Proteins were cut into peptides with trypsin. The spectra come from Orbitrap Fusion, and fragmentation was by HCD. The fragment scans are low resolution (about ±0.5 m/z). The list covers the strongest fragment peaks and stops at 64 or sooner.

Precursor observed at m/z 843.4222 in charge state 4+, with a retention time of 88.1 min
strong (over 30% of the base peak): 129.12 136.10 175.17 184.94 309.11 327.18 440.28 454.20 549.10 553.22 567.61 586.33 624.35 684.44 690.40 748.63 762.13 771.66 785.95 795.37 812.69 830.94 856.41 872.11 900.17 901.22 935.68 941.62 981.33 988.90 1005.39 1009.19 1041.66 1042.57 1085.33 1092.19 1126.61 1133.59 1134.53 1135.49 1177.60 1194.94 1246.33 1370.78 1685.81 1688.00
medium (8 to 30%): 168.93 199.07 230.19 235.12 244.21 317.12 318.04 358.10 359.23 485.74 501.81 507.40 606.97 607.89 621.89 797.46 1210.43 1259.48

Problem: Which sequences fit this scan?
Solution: GQPHEPENLMPTQIIPGTALYNIGDMVHAAR
Conf.: 99%

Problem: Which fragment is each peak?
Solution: 175.17 is y1 +R, 317.12 is y3 +AA, 454.20 is y4 +H, 553.22 is y5 +V, 684.44 is y6 +M, 856.41 is y8 +GD, 485.74 is y9++ +I, 795.37 is y15++, 900.17 is y17++ +IP, 941.62 is y26+++, 549.10 is b5, 501.81 is b9++, 1133.59 is b10 +M, 168.93 is b2-NH3, 606.97 is b11-H2O++, 1685.81 is y16 or b15, 136.10 is Imm-Y, 1134.53 is b10 iso1

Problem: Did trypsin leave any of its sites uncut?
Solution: No.

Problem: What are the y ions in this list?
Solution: y1, y3, y4, y5, y6, y8, y9, y15, y17 and y26.

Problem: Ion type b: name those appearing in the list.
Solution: b5, b9 and b10.

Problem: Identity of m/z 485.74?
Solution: The peak at m/z 485.74 is the ion y9++, which here means the last 9 residues (IGDMVHAAR), charge 2+.